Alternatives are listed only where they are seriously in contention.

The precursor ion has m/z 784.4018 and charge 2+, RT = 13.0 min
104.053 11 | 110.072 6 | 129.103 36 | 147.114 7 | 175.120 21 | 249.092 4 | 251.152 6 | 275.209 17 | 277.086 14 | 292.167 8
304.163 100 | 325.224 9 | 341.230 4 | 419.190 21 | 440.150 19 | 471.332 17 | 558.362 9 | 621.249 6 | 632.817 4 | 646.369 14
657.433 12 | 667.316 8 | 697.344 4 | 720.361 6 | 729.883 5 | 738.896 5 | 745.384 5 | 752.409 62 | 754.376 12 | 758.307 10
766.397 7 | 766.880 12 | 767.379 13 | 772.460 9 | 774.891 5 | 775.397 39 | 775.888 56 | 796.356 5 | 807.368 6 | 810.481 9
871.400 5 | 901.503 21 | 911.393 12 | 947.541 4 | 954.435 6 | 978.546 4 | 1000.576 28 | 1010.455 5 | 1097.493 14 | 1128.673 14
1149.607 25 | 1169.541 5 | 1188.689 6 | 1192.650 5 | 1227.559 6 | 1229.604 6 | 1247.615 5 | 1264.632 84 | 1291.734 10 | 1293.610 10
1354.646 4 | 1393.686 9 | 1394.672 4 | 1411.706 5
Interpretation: M[Oxidation]EYKVEDVSPVKK (0.90)
PTMs: oxidation on M1
Formula: C69H114N16O23S
Monoisotopic mass: 1566.7963 Da
Mass error: -4.7 ppm
Share of listed intensity explained: 45%
Bond coverage: 10 of 12
Protein: Trigger factor (tig, Q72CE9)
Residues: 1-13
Species: Nitratidesulfovibrio vulgaris
Assignments: 752.41 = prec-CH4SO++, 775.40 = prec-H2O++, 129.10 = y1-H2O+, 1000.58 = y9+, 901.50 = y8+, 440.15 = b3+, 275.21 = y2+, 471.33 = y4+, 1097.49 = b9+, 1128.67 = y10+, 646.37 = y11++, 277.09 = b2+, 657.43 = y6+, 911.39 = b7+, 104.05 = imm. M, 1293.61 = b11+, 1291.73 = y11+, 772.46 = y7+, 558.36 = y5+, 325.22 = int. PVK, 667.32 = b5+, 147.11 = y1+, 1229.60 = b11-CH4SO+, 796.36 = b6+, 1010.46 = b8+, 249.09 = a2+

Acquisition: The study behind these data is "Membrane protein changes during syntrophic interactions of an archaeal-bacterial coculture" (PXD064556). Species in the dataset: Nitratidesulfovibrio vulgaris str. Hildenborough and Methanococcus maripaludis S2. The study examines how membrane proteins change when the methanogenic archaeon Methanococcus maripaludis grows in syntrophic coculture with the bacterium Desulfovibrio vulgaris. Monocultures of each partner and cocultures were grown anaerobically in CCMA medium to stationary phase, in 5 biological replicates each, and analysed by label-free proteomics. Sample conditions: material: whole cells; medium: CCMA medium, anaerobic, 37 °C; time: stationary phase. The protein sample was treated with trypsin for digestion. These are HCD spectra acquired on Orbitrap Exploris 480.